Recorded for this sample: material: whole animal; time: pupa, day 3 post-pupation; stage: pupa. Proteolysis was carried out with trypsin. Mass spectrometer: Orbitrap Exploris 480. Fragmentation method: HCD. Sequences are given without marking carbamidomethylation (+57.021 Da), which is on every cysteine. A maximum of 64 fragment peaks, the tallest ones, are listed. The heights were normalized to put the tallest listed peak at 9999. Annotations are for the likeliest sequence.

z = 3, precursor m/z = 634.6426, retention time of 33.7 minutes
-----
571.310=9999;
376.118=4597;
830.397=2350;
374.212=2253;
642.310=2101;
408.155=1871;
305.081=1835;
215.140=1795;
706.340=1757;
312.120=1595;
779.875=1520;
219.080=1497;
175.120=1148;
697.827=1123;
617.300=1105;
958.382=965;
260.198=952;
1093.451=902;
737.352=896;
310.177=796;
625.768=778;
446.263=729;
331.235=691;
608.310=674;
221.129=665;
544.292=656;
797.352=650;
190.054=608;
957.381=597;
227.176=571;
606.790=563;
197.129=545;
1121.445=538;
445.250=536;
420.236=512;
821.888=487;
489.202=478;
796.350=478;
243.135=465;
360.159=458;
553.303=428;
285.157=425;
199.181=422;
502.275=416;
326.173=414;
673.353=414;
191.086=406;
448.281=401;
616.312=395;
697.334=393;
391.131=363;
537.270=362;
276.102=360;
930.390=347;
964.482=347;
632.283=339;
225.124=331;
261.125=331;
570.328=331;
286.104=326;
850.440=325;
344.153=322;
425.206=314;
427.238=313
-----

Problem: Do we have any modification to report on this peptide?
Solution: No, none to report.

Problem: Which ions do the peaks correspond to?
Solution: 175.120 y1 +R, 420.236 y6++, 606.790 y9++ +EED, 642.310 y10++ +A, 706.340 y11++ +Q, 779.875 y12++ +F, 830.397 y13++ +T, 243.135 b2 +EL, 697.334 y11-H2O++, 697.827 y11-NH3++, 821.888 y13-NH3++, 225.124 b2-H2O, 326.173 b3-H2O, 215.140 a2

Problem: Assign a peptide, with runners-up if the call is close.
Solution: ELTFQAEEDRKNHER, probability 0.99